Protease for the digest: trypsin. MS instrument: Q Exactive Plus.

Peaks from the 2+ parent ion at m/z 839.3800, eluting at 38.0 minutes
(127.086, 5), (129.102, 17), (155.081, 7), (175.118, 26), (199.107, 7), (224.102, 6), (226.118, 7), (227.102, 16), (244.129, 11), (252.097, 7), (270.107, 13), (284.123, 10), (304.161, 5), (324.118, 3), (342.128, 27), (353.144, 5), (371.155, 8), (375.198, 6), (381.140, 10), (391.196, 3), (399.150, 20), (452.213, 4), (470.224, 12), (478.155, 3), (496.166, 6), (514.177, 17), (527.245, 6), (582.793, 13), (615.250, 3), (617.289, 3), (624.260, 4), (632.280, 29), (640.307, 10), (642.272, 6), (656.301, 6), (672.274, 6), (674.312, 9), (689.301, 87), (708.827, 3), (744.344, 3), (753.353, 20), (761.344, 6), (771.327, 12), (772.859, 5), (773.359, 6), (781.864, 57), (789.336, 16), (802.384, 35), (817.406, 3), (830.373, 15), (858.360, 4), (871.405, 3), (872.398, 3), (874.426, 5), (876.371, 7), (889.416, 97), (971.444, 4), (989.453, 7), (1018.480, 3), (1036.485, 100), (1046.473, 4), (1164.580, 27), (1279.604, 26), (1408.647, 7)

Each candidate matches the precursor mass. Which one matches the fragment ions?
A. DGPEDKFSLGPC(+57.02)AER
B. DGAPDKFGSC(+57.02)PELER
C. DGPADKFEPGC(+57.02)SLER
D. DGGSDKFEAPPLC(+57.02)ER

Option A, DGPEDKFSLGPC(+57.02)AER.

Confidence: 99%
Explained peaks:
  1036.485 y9+
  889.416 y8+
  689.301 y6+
  781.864 y14++
  802.384 y7+
  632.280 y5+
  1164.580 y10+
  342.128 internal PED
  175.118 y1+
  1279.604 y11+
  399.150 b4+
  753.353 y13++
  514.177 b5+
  789.336 b7+
  227.102 internal PE
  830.373 precursor-H2O++
  582.793 y10++
  270.107 b3+
  771.327 b7-H2O+
  470.224 internal PEDK
  244.129 internal DK
  640.307 y11++
  284.123 internal GPE
  381.140 b4-H2O+
  371.155 a4+
  155.081 internal GP
  1408.647 y12+
  876.371 b8+
  252.097 b3-H2O+
  989.453 b9+
  199.107 internal PE-CO
  496.166 b5-H2O+
  672.274 y6-NH3+
  761.344 a7+
  773.359 y14-H2O++ 13C
  642.272 b6+
  375.198 y3+
  127.086 internal GP-CO
  772.859 y14-H2O++
  304.161 y2+
  971.444 b9-H2O+
  858.360 b8-H2O+
  1046.473 b10+
  624.260 b6-H2O+
  744.344 y13-H2O++
  324.118 internal PED-H2O
  615.250 y5-NH3+
  617.289 internal PEDKF
  1018.480 y9-H2O+
  391.196 internal DKF
  872.398 y8-NH3+
  871.405 y8-H2O+